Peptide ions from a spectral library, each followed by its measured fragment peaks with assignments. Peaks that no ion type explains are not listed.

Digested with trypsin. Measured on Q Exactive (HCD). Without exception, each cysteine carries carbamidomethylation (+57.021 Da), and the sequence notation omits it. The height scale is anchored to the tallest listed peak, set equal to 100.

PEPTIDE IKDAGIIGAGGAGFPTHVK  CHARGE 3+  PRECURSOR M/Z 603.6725
120.081 87 imm(F)
129.102 100 y1-H2O
130.086 30 y1-NH3
147.113 48 y1
186.088 13 int GAG
244.093 22 int DAG
291.174 12 y5++
336.168 17 int PTH
357.177 19 int DAGI
383.242 20 y3
435.235 20 int PTHV
485.279 17 b5
581.340 90 y5
598.359 29 b6
728.404 11 y6
785.432 33 y7
913.493 13 y9
953.525 9 b11
970.506 24 y10
1098.561 22 y12
Confidence: very high, 99%

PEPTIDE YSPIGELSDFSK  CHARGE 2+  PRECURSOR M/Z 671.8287
120.081 40 imm(F)
129.103 18 y1-H2O
130.087 11 y1-NH3
136.076 43 imm(Y)
143.118 7 int IG-CO
147.113 17 y1
157.098 7 int SP-CO
171.113 12 int IG
173.129 6 int LS-CO
183.150 100 int PI-CO
185.092 5 int SP
201.124 6 int LS
207.113 8 int FS-CO
211.144 24 int PI
216.135 3 y2-H2O
223.108 23 a2
234.145 13 y2
235.108 7 int FS
251.103 8 b2
268.166 7 int PIG
298.177 3 int SPI
300.156 6 int IGE
316.148 4 int LSD
330.144 6 b3-H2O
381.214 19 y3
397.208 7 int PIGE
496.240 8 y4
546.783 11 y10++
583.273 17 y5
696.357 18 y6
825.404 6 y7
864.413 5 y8-H2O
882.421 85 y8
995.506 25 y9
1092.559 18 y10
1179.583 3 y11
Confidence: very high, 99%

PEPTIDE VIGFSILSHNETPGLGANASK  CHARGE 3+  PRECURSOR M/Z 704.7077
120.081 26 imm(F)
129.102 14 y1-H2O
130.087 8 y1-NH3
147.113 12 y1
155.081 5 int PG
173.129 8 int SI-CO
177.103 7 int GF-CO
185.165 100 a2
201.124 8 int SI
205.097 4 int GF
213.160 23 b2
225.099 7 int SH
234.146 11 y2
252.109 4 int HN
270.181 13 b3
274.119 8 int GFS-H2O
292.129 10 int GFS
305.183 7 y3
405.215 5 int IGFS
407.725 7 y9++
419.226 9 y4
510.270 4 int PGLGAN
547.284 19 y6
648.318 5 y13++
660.370 6 y7
717.386 13 y8
797.422 4 y9-NH3
814.442 48 y9
915.494 10 y10
950.481 11 y19++
1044.537 8 y11
1158.580 10 y12
1295.641 5 y13
1382.666 5 y14
Confidence: very high, 99%